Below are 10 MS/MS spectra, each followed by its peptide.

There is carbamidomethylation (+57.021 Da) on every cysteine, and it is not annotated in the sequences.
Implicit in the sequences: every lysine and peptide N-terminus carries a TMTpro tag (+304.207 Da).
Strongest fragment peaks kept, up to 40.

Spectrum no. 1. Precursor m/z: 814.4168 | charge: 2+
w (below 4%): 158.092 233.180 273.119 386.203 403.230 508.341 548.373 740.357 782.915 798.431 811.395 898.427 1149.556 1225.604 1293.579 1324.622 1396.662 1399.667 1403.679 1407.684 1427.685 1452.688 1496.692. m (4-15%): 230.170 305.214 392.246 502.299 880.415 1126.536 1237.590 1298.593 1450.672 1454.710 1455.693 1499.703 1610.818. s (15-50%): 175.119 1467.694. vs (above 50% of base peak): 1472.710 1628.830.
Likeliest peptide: SSCTASVEVLDR (secure)
Error: -1.1 ppm
Organism: Python bivittatus
Explained peaks:
158.092,y1-NH3+
175.119,y1+
273.119,y2-NH3+
305.214,intact tag
386.203,y3-NH3+
392.246,b1+
403.230,y3+
502.299,y4+
740.357,b4+
811.395,b5+
880.415,b6-H2O+
898.427,b6+
1126.536,b8+
1149.556,y10+
1225.604,b9+

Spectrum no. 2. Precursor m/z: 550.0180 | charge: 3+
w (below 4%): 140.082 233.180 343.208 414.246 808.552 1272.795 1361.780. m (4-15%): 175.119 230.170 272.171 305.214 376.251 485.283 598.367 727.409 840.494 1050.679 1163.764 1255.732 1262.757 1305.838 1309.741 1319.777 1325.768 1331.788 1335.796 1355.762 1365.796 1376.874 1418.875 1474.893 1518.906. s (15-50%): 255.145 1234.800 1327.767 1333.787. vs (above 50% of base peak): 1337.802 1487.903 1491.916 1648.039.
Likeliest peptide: AKLELAAAPR (secure)
Error: -0.4 ppm
Organism: Python bivittatus
Explained peaks:
175.119,y1+
255.145,y2-NH3+
272.171,y2+
305.214,intact tag
343.208,y3+
376.251,b1+
414.246,y4+
485.283,y5+
598.367,y6+
727.409,y7+
808.552,b2+
840.494,y8+
1050.679,b4+
1163.764,b5+
1234.800,b6+
1272.795,y9+
1305.838,b7+
1376.874,b8+
1648.039,precursor+

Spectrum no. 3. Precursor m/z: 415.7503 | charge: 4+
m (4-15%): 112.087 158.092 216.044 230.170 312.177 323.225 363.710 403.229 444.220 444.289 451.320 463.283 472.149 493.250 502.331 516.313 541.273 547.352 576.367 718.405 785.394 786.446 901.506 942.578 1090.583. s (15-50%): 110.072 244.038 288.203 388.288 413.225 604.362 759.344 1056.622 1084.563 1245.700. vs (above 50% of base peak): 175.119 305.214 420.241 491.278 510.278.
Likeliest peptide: DALNKPTHR (secure)
Error: +0.5 ppm
Organism: Python bivittatus
Explained peaks:
110.072,imm H
112.087,imm R-NH3
158.092,y1-NH3+
175.119,y1+
305.214,intact tag
312.177,y2+
413.225,y3+
420.241,b1+
463.283,a2+
491.278,b2+
493.250,y4-NH3+
510.278,y4+
547.352,internal NK
576.367,a3+
604.362,b3+
718.405,b4+
942.578,y5+
1056.622,y6+

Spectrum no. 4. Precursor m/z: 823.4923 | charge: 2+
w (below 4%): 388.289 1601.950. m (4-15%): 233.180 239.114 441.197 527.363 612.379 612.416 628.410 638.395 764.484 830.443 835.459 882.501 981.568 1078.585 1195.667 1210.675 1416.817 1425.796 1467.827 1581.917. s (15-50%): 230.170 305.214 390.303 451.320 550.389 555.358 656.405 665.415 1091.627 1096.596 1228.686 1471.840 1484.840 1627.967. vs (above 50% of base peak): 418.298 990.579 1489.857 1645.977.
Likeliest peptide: LHTPEVDVK (secure)
Error: +0.3 ppm
Organism: Python bivittatus
Explained peaks:
239.114,internal HT
305.214,intact tag
390.303,a1+
418.298,b1+
441.197,internal PEVD
451.320,y1+
527.363,a2+
550.389,y2+
555.358,b2+
628.410,a3+
638.395,b3-H2O+
656.405,b3+
665.415,y3+
764.484,y4+
882.501,b5+
981.568,b6+
990.579,y6+
1078.585,b7-H2O+
1091.627,y7+
1096.596,b7+
1195.667,b8+
1210.675,y8-H2O+
1228.686,y8+
1645.977,precursor+

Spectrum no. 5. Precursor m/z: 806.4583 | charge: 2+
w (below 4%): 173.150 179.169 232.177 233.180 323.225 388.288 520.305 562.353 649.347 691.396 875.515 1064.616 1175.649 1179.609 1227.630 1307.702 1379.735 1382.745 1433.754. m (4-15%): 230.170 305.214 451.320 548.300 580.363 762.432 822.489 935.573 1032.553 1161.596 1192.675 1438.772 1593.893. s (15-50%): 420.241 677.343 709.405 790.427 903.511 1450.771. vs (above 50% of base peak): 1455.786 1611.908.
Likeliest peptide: DQEIIEEK (secure)
Error: +0.5 ppm
Organism: Python bivittatus
Explained peaks:
305.214,intact tag
420.241,b1+
451.320,y1+
520.305,a2+
548.300,b2+
562.353,y2-H2O+
580.363,y2+
649.347,a3+
677.343,b3+
691.396,y3-H2O+
709.405,y3+
762.432,a4+
790.427,b4+
822.489,y4+
875.515,a5+
903.511,b5+
935.573,y5+
1032.553,b6+
1064.616,y6+
1161.596,b7+
1175.649,y7-NH3+
1192.675,y7+
1611.908,precursor+

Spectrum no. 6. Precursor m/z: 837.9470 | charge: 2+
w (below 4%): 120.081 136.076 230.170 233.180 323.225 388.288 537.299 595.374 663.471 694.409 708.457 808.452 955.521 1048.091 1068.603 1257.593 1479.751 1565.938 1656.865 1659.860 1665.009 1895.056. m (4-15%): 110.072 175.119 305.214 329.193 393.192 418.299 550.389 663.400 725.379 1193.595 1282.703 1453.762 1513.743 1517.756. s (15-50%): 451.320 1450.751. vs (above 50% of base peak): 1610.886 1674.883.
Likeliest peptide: LFENFLVDM(+15.99)AR (probable)
Error: +1.4 ppm
Organism: Python bivittatus
Explained peaks:
120.081,imm F
175.119,y1+
305.214,intact tag
329.193,y3-CH4SO+
393.192,y3+
418.299,b1+
694.409,b3+
808.452,b4+
955.521,b5+
1068.603,b6+
1193.595,y10-CH4SO+
1257.593,y10+
1282.703,b8+
1674.883,precursor+

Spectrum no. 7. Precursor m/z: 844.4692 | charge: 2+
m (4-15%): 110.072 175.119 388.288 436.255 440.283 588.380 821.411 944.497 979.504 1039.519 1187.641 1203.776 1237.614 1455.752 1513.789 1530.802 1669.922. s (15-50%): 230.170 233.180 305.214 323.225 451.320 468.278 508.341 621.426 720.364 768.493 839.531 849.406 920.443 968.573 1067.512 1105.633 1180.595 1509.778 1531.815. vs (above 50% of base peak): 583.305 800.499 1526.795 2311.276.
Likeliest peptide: YDHEAFLGK (secure)
Error: +0.7 ppm
Explained peaks:
110.072,imm H
305.214,intact tag
440.283,a1+
451.320,y1+
468.278,b1+
508.341,y2+
583.305,b2+
621.426,y3+
720.364,b3+
768.493,y4+
821.411,a4+
839.531,y5+
849.406,b4+
920.443,b5+
968.573,y6+
1039.519,a6+
1067.512,b6+
1105.633,y7+
1180.595,b7+
1237.614,b8+

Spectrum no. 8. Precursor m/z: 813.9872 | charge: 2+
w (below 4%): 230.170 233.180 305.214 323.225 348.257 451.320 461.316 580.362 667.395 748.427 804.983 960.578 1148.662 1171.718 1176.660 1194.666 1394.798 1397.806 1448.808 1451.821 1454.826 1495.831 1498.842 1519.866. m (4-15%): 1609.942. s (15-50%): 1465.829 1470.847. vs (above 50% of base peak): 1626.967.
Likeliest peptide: RASEIVSEK (probable)
Error: +0.1 ppm
Organism: Python bivittatus
Explained peaks:
305.214,intact tag
451.320,y1+
461.316,b1+
580.362,y2+
667.395,y3+
748.427,b4+
804.983,precursor-H2O++
960.578,b6+
1148.662,a8+
1176.660,b8+
1626.967,precursor+

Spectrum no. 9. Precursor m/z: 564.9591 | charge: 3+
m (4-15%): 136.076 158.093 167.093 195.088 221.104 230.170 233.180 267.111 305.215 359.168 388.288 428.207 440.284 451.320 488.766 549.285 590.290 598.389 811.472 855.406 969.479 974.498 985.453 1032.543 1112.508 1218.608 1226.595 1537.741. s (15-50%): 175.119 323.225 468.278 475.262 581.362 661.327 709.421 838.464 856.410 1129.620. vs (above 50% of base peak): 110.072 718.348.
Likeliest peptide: YLQEHGADVNSR (secure)
Error: +0.2 ppm
Organism: Python bivittatus
Explained peaks:
110.072,imm H
136.076,imm Y
158.093,y1-NH3+
167.093,internal HG-CO
175.119,y1+
195.088,internal HG
267.111,internal EH
305.215,intact tag
359.168,y3-NH3+
428.207,y8++
440.284,a1+
468.278,b1+
475.262,y4+
581.362,b2+
590.290,y5+
661.327,y6+
709.421,b3+
718.348,y7+
838.464,b4+
855.406,y8+
1032.543,b6+
1112.508,y10+
1218.608,b8+

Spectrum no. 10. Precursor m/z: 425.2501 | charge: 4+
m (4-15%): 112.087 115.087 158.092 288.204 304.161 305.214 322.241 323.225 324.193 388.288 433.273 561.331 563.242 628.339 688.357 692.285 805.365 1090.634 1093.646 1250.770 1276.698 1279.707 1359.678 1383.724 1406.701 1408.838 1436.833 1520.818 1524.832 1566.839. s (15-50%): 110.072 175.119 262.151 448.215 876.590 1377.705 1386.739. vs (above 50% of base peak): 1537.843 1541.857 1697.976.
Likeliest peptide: RKLEDGESR (secure)
Error: -0.3 ppm
Organism: Python bivittatus
Explained peaks:
112.087,imm R-NH3
158.092,y1-NH3+
175.119,y1+
262.151,y2+
305.214,intact tag
448.215,y4+
563.242,y5+
692.285,y6+
805.365,y7+
876.590,b2-NH3+
1250.770,b5+
1408.838,a7+
1436.833,b7+
1697.976,precursor+

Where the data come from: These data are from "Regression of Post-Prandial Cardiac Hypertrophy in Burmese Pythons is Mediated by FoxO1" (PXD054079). The sample analysed here came from Python bivittatus. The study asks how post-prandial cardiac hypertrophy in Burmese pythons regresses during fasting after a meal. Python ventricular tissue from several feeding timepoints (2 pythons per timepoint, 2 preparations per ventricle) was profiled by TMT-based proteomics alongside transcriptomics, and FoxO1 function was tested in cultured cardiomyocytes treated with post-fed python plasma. Proteins were digested with trypsin. The instrument used was Q Exactive HF-X. Peaks come from MaxQuant's processed lists, in which most multiply charged fragments are given as 1+.